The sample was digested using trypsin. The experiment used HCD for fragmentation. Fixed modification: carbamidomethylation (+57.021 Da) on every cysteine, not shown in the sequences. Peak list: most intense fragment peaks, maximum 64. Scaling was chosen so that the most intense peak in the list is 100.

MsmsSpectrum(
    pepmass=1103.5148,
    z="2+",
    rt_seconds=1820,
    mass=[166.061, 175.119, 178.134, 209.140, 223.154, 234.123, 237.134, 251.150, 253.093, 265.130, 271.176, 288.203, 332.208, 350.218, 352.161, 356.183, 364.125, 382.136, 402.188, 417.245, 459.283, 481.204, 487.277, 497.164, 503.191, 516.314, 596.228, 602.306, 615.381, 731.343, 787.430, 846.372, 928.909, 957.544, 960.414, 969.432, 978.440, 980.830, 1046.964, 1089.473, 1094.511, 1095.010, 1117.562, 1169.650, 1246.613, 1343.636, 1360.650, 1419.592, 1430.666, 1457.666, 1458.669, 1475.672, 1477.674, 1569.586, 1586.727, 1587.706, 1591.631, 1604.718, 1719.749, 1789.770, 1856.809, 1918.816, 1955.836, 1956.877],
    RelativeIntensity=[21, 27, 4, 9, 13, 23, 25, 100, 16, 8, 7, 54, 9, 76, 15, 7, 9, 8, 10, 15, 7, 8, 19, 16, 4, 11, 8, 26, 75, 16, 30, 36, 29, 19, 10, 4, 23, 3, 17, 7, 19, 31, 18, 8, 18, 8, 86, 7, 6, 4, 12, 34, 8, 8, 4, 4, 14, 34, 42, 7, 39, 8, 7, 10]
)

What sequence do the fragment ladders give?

With a charge of 2+, the precursor at m/z 1103.5148 amounts to 2205.015 Da as a neutral molecule.

We read the y series from the C-terminus, starting from water plus a proton (19.018):
y1 175.119: +156.101 = R
y2 288.203: +113.084 = L/I
y3 417.245: +129.042 = E
y4 516.314: +99.069 = V
y5 615.381: +99.067 = V
y7 787.430: +172.049 = tentatively D + G, order unknown
y9 957.544: +170.114 = tentatively A + V, or G + L/I, order unknown
y10 1117.562: +160.018 = C(+57.02)
y11 1246.613: +129.051 = E
y12 1360.650: +114.037 = N
y13 1475.672: +115.022 = perhaps D
y14 1604.718: +129.046 = E
y15 1719.749: +115.031 = D
y16 1856.809: +137.060 = H
Step from the last y ion to MH+: 349.21 = unidentified residues

With a proton (1.007) as the starting point, the b ladder from the N-terminus reads:
b2 251.150: +250.143 = tentatively H + L/I, order unknown
b3 350.218: +99.068 = V
b4 487.277: +137.059 = H
b5 602.306: +115.029 = D
b6 731.343: +129.037 = E
b7 846.372: +115.029 = perhaps D
b8 960.414: +114.042 = N
b? 1419.592: +459.178 = unidentified residues
b? 1591.631: +172.039 = tentatively D + G, order unknown
b? 1789.770: +198.139 = perhaps V + V
b? 1918.816: +129.046 = E
Spacing between the final b ion and MH+ minus water: 269.20 = tentatively L/I + R, order unknown

Putting the steps together: [gap 250.143]VHDE[gap 115.029]NEC[gap 170.114][gap 172.039]VVELR. This is not a full sequence. Any L could be I.

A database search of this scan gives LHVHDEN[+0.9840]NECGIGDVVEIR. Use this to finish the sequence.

The gap of 250.143 is LH, calculated 250.143.
The gap of 115.029 is N[+0.9840], calculated 115.027.
The gap of 170.114 is GI, calculated 170.106.
The gap of 172.039 is GD, calculated 172.048.
Total: 2205.012 Da calculated, 2205.015 Da from the precursor.

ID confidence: 99%
Peak assignments:
m/z 175.119: y1
m/z 209.140: internal HV-CO
m/z 223.154: a2
m/z 237.134: internal HV
m/z 251.150: b2
m/z 253.093: internal HD
m/z 271.176: y2-NH3
m/z 288.203: y2
m/z 332.208: b3-H2O
m/z 350.218: b3
m/z 352.161: internal VHD
m/z 364.125: internal HDE-H2O
m/z 382.136: internal HDE
m/z 417.245: y3
m/z 459.283: a4
m/z 481.204: internal VHDE
m/z 487.277: b4
m/z 497.164: internal HDEN[+0.9840]
m/z 516.314: y4
m/z 602.306: b5
m/z 615.381: y5
m/z 731.343: b6
m/z 787.430: y7
m/z 846.372: b7
m/z 928.909: y16++
m/z 957.544: y9
m/z 960.414: b8
m/z 969.432: y17-H2O++
m/z 978.440: y17++
m/z 1046.964: y18++
m/z 1094.511: precursor-H2O++
m/z 1095.010: precursor-NH3++
m/z 1117.562: y10
m/z 1246.613: y11
m/z 1343.636: y12-NH3
m/z 1360.650: y12
m/z 1419.592: b12
m/z 1457.666: y13-H2O
m/z 1475.672: y13
m/z 1586.727: y14-H2O
m/z 1587.706: y14-NH3
m/z 1591.631: b14
m/z 1604.718: y14
m/z 1719.749: y15
m/z 1789.770: b16
m/z 1856.809: y16
m/z 1918.816: b17